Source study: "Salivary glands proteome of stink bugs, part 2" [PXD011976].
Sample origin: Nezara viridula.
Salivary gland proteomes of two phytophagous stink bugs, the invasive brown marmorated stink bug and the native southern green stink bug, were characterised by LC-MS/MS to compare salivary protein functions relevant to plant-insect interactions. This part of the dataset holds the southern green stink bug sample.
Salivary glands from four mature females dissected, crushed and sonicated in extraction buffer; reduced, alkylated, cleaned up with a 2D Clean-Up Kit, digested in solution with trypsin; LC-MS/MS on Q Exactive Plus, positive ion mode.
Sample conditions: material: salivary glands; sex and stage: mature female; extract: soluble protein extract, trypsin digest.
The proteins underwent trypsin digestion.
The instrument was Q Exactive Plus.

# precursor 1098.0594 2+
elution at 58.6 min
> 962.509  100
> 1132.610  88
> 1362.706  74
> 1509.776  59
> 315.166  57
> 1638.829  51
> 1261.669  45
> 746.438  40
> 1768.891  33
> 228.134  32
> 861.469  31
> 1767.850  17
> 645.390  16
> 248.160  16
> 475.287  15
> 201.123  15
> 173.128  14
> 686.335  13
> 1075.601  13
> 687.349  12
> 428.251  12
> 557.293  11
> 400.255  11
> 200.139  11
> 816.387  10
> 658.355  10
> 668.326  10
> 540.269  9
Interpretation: SLNLEEFTEGITDTGLNLTK
Match probability: 99%
Lower-ranked matches: none
Mass error: +1.7 ppm | Matched intensity: 93% | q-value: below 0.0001 | Protein match: EF-hand domain-containing protein (NEZAVI_LOCUS3468, A0A9P0E2K2) | Species: Nezara viridula | Observed mass: 2194.104 Da | Stretches of unproven order: S1-L2, G15-L16, N17-L18, T19-K20
Annotation:
y2	248.160
y4	475.287
y6	645.390
y7	746.438
y8	861.469
y9	962.509
y10	1075.601
y11	1132.610
y12	1261.669
y13	1362.706
y14	1509.776
y15	1638.829
y16	1767.850
b2	201.123
b3	315.166
b4	428.251
b5	557.293
b6	686.335
b5-NH3	540.269
b6-H2O	668.326
b7-NH3	816.387
a2	173.128
a4	400.255
internal LN-CO	200.139
internal LN	228.134